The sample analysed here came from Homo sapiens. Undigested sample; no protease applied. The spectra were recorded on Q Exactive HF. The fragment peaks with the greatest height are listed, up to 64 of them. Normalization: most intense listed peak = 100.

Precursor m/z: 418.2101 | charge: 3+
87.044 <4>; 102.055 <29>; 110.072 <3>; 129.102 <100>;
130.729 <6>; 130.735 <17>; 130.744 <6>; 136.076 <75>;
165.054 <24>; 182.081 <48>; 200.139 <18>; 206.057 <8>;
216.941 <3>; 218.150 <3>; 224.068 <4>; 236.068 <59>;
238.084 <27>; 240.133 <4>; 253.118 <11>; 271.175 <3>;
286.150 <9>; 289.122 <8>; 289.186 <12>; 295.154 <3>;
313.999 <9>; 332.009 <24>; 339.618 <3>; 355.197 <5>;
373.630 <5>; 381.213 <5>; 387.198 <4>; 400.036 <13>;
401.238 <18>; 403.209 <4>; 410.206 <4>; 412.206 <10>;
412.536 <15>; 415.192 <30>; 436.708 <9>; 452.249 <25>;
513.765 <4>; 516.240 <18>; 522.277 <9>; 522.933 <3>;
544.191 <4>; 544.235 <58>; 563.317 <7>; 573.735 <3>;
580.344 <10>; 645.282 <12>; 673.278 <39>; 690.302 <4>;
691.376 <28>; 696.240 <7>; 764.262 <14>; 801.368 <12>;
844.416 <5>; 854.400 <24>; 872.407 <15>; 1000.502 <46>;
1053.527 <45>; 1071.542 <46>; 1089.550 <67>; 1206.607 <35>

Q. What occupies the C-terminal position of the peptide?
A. Tyrosine, symbol Y.

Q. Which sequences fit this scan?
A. REEEEKAKAY
Reliability: confident, 99%

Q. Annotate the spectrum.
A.
* 136.076 = imm Y
* 544.235 = b4+
* 182.081 = y1+
* 1071.542 = b9+
* 1000.502 = b8+
* 1053.527 = b9-H2O+
* 673.278 = b5+
* 415.192 = b3+
* 102.055 = imm E
* 691.376 = y6-H2O+
* 452.249 = y4+
* 854.400 = b7-H2O+
* 200.139 = int KA
* 516.240 = a4+
* 872.407 = b7+
* 412.536 = p-NH3+++
* 645.282 = a5+
* 801.368 = b6+
* 253.118 = y2+
* 580.344 = y5+
* 412.206 = p-H2O+++
* 286.150 = b2+
* 436.708 = b7++
* 563.317 = y5-NH3+
* 844.416 = a7+
* 381.213 = y3+
* 355.197 = y6++
* 387.198 = a3+
* 271.175 = int AKA

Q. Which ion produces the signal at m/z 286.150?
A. Identity of m/z 286.150: b2+ - the first 2 residues (RE), charge 1+.

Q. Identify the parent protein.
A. Zinc finger matrin-type protein 2 (ZMAT2, Q96NC0), residues 150 to 159.

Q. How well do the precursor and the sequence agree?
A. The calculated m/z is 418.2105, so the error is -0.8 ppm.